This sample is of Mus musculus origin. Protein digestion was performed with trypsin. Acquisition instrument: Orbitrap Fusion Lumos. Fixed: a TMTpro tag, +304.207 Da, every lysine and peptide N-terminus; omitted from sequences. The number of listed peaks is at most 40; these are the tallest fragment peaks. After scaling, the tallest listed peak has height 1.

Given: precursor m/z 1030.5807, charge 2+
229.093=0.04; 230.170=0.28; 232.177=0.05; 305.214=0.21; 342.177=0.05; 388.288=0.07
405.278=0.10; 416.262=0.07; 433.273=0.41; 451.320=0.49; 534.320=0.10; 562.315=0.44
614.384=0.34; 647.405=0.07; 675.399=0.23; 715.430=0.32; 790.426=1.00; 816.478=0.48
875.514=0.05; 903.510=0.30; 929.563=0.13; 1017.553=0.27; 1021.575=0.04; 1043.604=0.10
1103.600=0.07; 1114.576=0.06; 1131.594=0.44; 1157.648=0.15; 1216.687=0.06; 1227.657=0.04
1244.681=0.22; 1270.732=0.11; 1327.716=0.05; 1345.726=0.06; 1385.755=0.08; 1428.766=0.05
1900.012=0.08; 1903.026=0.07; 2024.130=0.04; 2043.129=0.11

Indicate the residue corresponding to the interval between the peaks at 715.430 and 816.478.
The interval measures 101.048 and matches threonine (T), residue mass 101.048.

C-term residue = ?
Lysine, symbol K.

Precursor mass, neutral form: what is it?
It is 2059.147 Da, since (m/z − 1.00728) × 2 gives that value.

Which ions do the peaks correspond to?
451.32 -> y1, 614.38 -> y2, 715.43 -> y3, 816.48 -> y4, 929.56 -> y5, 1043.60 -> y6, 1157.65 -> y7, 1270.73 -> y8, 1385.76 -> y9, 433.27 -> b1, 562.32 -> b2, 675.40 -> b3, 790.43 -> b4, 903.51 -> b5, 1017.55 -> b6, 1131.59 -> b7, 1244.68 -> b8, 1345.73 -> b9, 1114.58 -> b7-NH3, 1227.66 -> b8-NH3, 1327.72 -> b9-H2O, 1428.77 -> b10-H2O, 405.28 -> a1, 534.32 -> a2, 647.41 -> a3, 875.51 -> a5, 1103.60 -> a7, 1216.69 -> a8, 1021.58 -> parent-H2O^2, 229.09 -> int NN, 342.18 -> int INN, 305.21 -> tag ion

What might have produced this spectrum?
QELDINNITTYK
Reliability: 0.99
Next best: none

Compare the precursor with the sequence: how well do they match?
Error +1.1 ppm vs. calculated m/z 1030.5796.

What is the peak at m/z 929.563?
The annotation at m/z 929.563 is y5, which stands for the last 5 residues (ITTYK), charge 1+.